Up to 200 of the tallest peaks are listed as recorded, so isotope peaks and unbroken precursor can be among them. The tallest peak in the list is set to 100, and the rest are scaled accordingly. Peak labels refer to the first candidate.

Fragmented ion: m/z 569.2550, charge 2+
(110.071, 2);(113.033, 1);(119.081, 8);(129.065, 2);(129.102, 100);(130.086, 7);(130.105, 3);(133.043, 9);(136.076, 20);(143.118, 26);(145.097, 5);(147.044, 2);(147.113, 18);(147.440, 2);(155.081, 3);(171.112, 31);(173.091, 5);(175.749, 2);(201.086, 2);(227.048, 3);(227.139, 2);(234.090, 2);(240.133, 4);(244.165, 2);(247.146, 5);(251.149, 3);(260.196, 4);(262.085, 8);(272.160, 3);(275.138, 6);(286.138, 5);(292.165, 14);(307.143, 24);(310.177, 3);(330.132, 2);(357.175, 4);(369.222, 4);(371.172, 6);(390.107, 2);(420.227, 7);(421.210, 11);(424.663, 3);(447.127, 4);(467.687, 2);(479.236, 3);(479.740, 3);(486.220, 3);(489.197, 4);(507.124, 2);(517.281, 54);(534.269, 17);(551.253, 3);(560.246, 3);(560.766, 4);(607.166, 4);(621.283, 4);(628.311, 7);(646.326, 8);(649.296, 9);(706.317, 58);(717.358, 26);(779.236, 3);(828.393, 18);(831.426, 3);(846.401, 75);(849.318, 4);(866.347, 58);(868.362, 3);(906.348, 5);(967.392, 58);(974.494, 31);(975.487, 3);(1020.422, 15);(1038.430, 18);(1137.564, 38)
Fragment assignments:
m/z 129.102: y1-H2O
m/z 130.086: y1-NH3
m/z 130.105: y1-H2O+i
m/z 133.043: immonium C(cam)
m/z 143.118: a2
m/z 147.113: y1
m/z 171.112: b2
m/z 244.165: a3
m/z 260.196: y2
m/z 272.160: b3
m/z 390.107: int DNC[+57.0215]
m/z 420.227: y3
m/z 447.127: int C[+57.0215]GDN
m/z 534.269: y4
m/z 560.246: parent-H2O^2
m/z 649.296: y5
m/z 706.317: y6
m/z 849.318: y7-NH3
m/z 866.347: y7
m/z 967.392: y8
m/z 1020.422: y9-H2O
m/z 1038.430: y9
Proposed sequence: VATC[+57.0215]GDNC[+57.0215]IK
Chance of being right: 0.99
Next best: none close
Modified residues: carbamidomethylation on C4 and carbamidomethylation on C8 | Molecular formula: C44H76N14O17S2 | Monoisotopic mass: 1136.4954 Da | Matched intensity: 49% | Bond coverage: 9 of 9 | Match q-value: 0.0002

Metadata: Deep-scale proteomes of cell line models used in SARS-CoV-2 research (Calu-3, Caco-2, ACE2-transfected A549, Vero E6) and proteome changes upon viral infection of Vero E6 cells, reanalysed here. The digest was prepared with trypsin. The measurements were made on Orbitrap Fusion Lumos.